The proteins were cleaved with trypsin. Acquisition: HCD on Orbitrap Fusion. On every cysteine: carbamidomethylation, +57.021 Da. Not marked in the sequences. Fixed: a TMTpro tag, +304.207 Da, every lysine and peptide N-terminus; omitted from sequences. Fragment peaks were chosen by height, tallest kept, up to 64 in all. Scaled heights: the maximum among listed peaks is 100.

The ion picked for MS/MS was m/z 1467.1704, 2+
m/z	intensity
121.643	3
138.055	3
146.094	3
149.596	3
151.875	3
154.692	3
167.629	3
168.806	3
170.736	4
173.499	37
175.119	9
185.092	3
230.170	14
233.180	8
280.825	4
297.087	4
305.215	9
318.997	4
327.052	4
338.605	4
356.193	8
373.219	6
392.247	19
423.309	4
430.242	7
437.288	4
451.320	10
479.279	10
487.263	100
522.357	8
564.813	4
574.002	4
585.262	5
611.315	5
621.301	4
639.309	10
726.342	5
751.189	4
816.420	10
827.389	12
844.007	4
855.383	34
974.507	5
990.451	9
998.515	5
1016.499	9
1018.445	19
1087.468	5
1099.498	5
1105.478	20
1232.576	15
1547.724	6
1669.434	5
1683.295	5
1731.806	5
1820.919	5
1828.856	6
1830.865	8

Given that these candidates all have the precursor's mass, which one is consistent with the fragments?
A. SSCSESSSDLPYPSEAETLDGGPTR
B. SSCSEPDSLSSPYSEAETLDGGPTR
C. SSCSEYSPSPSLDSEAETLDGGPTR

SSCSEYSPSPSLDSEAETLDGGPTR, candidate C. Looking at matched b and y ions, we get 12 for A, 12 for B and 17 for C.

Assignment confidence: 99%
Labelled peaks: y5 487.263, b5 855.383, b7 1105.478, b1 392.247, b6 1018.445, y12 1232.576, a5 827.389, y8 816.420, b2 479.279, b3 639.309, a6 990.451, whole tag 305.215, y1 175.119, y10 1016.499, y3-NH3 356.193, y4 430.242, y18 1828.856, y3 373.219, y15 1547.724, b4 726.342, a3 611.315, y6-NH3 585.262, b7-H2O 1087.468, y17 1731.806, b3-H2O 621.301, internal SP 185.092